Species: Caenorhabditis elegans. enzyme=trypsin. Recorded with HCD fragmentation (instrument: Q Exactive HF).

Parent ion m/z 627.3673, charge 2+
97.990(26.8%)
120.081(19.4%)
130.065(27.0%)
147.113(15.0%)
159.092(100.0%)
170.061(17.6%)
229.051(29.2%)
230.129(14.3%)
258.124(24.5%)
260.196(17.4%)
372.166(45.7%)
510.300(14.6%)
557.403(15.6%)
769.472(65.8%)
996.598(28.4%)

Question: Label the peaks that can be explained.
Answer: imm(W) (159.092), y7 (769.472), b3 (372.166), y9 (996.598), b2 (258.124), y2 (260.196), y5 (557.403), y1 (147.113), a2 (230.129)

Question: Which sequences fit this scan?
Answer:
- WANLPDLALIK, probability 99%

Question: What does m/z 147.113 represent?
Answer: You are looking at y1 at m/z 147.113, which corresponds to the last residue (K), charge 1+.

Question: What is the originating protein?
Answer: WD_REPEATS_REGION domain-containing protein (CELE_Y45F10D.7, O62477), residues 730 to 740.

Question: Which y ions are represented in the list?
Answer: y1, y2, y5, y7 and y9.

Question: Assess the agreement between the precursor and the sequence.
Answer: +1.7 ppm, based on a calculated m/z of 627.3663.